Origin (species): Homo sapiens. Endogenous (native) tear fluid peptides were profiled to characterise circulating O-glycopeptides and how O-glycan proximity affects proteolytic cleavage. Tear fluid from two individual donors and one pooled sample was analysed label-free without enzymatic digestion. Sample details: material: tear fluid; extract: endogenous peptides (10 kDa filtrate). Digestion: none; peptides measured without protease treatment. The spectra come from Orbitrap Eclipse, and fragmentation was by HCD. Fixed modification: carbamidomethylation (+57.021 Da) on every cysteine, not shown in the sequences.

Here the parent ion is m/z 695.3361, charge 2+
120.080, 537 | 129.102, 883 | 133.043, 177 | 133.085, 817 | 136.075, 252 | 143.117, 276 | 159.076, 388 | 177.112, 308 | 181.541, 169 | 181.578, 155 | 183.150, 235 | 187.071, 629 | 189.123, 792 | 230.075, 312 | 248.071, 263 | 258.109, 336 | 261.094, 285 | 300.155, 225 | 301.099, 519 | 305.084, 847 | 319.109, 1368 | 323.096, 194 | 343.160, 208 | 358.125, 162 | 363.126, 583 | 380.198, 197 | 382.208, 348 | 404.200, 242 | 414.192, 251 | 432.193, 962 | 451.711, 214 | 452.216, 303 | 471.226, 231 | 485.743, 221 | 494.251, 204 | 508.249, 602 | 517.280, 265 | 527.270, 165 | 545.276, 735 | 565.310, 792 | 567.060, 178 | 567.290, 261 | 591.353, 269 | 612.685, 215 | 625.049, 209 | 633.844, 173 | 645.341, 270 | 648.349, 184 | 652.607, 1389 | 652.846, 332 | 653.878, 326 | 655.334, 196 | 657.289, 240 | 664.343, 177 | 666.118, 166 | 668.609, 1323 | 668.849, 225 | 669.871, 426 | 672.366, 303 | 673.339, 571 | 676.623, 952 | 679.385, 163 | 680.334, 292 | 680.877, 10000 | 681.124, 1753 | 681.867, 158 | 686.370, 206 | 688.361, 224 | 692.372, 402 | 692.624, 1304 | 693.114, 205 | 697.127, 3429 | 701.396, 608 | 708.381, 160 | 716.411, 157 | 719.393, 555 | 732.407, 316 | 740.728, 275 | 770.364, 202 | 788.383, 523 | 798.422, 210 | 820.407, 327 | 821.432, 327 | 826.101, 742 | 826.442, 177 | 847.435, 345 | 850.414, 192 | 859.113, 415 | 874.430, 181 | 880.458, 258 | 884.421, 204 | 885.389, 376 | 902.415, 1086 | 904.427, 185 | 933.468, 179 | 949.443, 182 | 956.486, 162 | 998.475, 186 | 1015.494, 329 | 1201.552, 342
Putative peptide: CSALLQDNIADAV
Confidence in the match: high, 99%
Precursor error: -2.1 ppm; Share of listed intensity explained: 17%; Bonds covered: 8 of 12; Organism: Homo sapiens; Observed mass: 1388.658 Da
Ion assignments: 189.123 = y2, 248.071 = b2, 319.109 = b3, 432.193 = b4, 545.276 = b5, 673.339 = b6, 902.415 = b8, 1015.494 = b9, 1201.552 = b11, 301.099 = b3-18, 527.270 = b5-18, 655.334 = b6-18, 770.364 = b7-18, 885.389 = b8-17, 998.475 = b9-17, 133.043 = a1, 404.200 = a4, 517.280 = a5, 645.341 = a6